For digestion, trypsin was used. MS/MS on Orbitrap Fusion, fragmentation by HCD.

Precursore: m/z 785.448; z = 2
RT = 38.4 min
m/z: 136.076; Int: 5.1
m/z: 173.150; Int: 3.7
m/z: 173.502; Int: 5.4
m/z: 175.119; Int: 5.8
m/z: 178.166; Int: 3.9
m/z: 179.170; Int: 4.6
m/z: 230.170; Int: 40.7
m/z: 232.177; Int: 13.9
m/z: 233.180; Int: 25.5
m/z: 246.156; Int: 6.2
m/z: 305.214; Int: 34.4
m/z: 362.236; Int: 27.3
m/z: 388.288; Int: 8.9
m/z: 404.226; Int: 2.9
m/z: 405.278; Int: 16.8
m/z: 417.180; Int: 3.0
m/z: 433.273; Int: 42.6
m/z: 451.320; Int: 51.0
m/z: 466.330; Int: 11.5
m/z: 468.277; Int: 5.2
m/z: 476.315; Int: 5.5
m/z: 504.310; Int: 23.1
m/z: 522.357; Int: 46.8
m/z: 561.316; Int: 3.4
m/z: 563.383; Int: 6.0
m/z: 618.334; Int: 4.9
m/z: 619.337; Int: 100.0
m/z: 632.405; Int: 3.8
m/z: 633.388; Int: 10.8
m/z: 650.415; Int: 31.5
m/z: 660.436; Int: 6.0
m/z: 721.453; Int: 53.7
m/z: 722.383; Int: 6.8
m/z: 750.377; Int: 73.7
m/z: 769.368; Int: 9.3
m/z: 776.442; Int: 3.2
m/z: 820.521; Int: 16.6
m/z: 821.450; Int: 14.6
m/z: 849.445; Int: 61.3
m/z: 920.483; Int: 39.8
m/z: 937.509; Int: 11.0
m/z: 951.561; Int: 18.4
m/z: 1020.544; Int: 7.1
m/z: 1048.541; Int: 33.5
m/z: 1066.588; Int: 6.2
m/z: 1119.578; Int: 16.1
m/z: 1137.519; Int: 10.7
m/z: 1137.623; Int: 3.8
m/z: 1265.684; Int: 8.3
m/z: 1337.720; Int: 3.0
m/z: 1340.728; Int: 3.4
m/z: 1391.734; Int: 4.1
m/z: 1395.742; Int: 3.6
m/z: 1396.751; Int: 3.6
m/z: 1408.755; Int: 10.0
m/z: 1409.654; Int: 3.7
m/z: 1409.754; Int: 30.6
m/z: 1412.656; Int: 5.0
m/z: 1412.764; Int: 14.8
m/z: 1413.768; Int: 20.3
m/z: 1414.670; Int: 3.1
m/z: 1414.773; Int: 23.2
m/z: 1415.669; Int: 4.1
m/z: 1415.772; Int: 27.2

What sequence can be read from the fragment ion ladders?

Given a precursor m/z of 785.448 and a charge of 2+, the neutral mass equals 1568.881 Da.

y ladder from the C-terminus, baseline water + proton = 19.018:
y1 451.320: +432.302 = K(+304.21)
y2 522.357: +71.037 = A
y3 650.415: +128.058 = Q
y4 721.453: +71.038 = A
y5 820.521: +99.068 = V
y6 951.561: +131.040 = M
y7 1066.588: +115.027 = D
y8 1137.623: +71.035 = A
From the last y ion to the intact peptide (MH+): 432.27 = a gap (could be Q, or A + G, after taking off the terminal +304.21, in either order)

b ions: N-terminus first, starting mass one proton (1.007):
b1 362.236: +361.229 = G with the terminal +304.21
b2 433.273: +71.037 = A
b3 504.310: +71.037 = A
b4 619.337: +115.027 = D
b5 750.377: +131.040 = M
b6 849.445: +99.068 = V
b7 920.483: +71.038 = A
b8 1048.541: +128.058 = Q
b9 1119.578: +71.037 = A
Delta mass, final b ion to full peptide (MH+ minus water): 432.30 = K(+304.21)

Matched to (tmtpro)-GAADMVAQAK(tmtpro), 1568.884 Da calc.

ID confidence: firm
Labelled peaks: {"305.214": "cleaved tag", "362.236": "b1", "405.278": "a2", "417.180": "ADMV internal", "433.273": "b2", "451.320": "y1", "476.315": "a3", "504.310": "b3", "522.357": "y2", "619.337": "b4", "632.405": "y3-H2O", "633.388": "y3-NH3", "650.415": "y3", "721.453": "y4", "722.383": "a5", "750.377": "b5", "776.442": "prec-H2O²⁺", "820.521": "y5", "821.450": "a6", "849.445": "b6", "920.483": "b7", "951.561": "y6", "1020.544": "a8", "1048.541": "b8", "1066.588": "y7", "1119.578": "b9", "1137.623": "y8"}